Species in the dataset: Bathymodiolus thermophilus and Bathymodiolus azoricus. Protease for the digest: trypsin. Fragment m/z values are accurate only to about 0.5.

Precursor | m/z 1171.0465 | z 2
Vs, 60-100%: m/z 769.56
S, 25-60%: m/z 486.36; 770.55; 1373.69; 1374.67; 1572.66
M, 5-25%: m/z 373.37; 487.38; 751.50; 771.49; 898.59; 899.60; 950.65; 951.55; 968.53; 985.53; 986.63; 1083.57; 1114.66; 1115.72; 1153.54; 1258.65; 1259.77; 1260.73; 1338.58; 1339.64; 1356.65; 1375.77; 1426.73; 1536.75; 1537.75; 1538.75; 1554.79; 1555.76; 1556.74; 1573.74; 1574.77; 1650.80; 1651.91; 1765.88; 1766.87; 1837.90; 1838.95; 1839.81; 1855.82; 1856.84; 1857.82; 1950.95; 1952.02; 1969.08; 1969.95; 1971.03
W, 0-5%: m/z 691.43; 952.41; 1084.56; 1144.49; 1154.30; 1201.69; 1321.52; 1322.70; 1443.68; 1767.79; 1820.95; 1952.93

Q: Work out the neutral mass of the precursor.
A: Mass (neutral) 2340.078 Da, computed as (m/z − 1.00728) × 2.

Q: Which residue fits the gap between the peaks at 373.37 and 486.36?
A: Subtraction gives 112.99, which matches the residue mass of leucine or isoleucine (L/I) (113.08).

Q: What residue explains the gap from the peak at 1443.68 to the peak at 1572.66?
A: The difference is 128.98, which corresponds to glutamate (E), residue mass 129.04.

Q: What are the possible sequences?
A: TVDFIDNYDGSESEPSVLPTR
Posterior probability: 0.99
Other contenders: n/a

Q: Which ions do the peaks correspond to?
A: y3 +PTR = 373.37, y4 +L = 486.36, y7 +PSV = 769.56, y8 +E = 898.59, y9 +S = 985.53, y10 +E = 1114.66, y11 +S = 1201.69, y12 +G = 1258.65, y13 +D = 1373.69, y14 +Y = 1536.75, y15 +N = 1650.80, y16 +D = 1765.88, b6 = 691.43, b9 +NYD = 1083.57, b12 +GSE = 1356.65, b13 +S = 1443.68, b14 +E = 1572.66, b17 +PSV = 1855.82, b18 +L = 1969.08, y7-H2O = 751.50, b8-NH3 = 951.55, b12-H2O = 1338.58, b12-NH3 = 1339.64, b13-NH3 = 1426.73, b14-H2O = 1554.79, b17-H2O = 1837.90, b17-NH3 = 1838.95, b18-H2O = 1950.95, y4 isotope = 487.38, y7 isotope = 770.55, y8 isotope = 899.60, y9 isotope = 986.63, b9 isotope = 1084.56, y10 isotope = 1115.72, y12 isotope = 1259.77, y13 isotope = 1374.67, y14 isotope = 1537.75, b14-H2O isotope = 1555.76, b14 isotope = 1573.74, y15 isotope = 1651.91, y16 isotope = 1766.87, b17-NH3 isotope = 1839.81, b17 isotope = 1856.84, b18-H2O isotope = 1952.02, b18 isotope = 1969.95

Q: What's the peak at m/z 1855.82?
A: m/z 1855.82: b17, the first 17 residues (TVDFIDNYDGSESEPSV), charge 1+.

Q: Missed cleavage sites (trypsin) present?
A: None were missed.

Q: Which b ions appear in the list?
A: b6, b9, b12, b13, b14, b17 and b18.